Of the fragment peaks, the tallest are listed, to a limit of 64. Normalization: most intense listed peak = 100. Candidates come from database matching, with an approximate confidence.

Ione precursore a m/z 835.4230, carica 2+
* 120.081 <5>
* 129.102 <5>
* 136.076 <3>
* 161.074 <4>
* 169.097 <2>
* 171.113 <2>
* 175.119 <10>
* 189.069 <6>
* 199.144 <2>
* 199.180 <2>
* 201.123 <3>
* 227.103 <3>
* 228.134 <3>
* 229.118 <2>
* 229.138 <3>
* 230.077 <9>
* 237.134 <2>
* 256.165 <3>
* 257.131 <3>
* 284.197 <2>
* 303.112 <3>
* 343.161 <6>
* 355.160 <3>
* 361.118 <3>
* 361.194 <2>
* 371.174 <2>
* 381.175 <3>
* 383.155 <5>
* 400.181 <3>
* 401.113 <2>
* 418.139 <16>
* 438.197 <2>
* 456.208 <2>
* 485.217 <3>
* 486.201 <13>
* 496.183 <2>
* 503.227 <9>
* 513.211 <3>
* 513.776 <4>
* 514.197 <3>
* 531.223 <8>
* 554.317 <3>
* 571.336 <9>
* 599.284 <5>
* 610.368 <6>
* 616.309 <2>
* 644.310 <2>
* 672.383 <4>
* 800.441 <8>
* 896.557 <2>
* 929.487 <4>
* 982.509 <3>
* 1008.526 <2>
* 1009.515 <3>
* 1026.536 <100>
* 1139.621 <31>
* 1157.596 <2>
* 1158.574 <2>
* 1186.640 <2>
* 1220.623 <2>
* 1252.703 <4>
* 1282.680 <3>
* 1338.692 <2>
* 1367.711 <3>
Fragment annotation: 175.119 y1 +R, 571.336 y4 +PLW, 672.383 y5 +T, 800.441 y6 +Q, 929.487 y7 +E, 1026.536 y8 +P, 513.776 y8++, 1139.621 y9 +L, 1252.703 y10 +I, 189.069 b2 +GM, 303.112 b3 +N, 418.139 b4 +D, 531.223 b5 +I, 644.310 b6 +L, 1008.526 y8-H2O, 1009.515 y8-NH3, 401.113 b4-NH3, 513.211 b5-H2O, 514.197 b5-NH3, 161.074 a2, 503.227 a5, 616.309 a6, 201.123 internal-DI-CO, 227.103 internal-PE, 229.118 internal-DI, 230.077 internal-ND, 343.161 internal-NDI, 355.160 internal-PEQ, 361.118 internal-MND, 456.208 internal-PEQT
Sequences that fit:
- GMNDILPEQTPLWR	99%
PTMs: none
Calculated mass: 1668.8294 Da
Intensity explained: 72%
Backbone bonds with an ion: 10 of 13
Order taken from the database: G1-M2, P11-W13

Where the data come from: The peptides come from proteins digested with trypsin. Instrument: Q Exactive.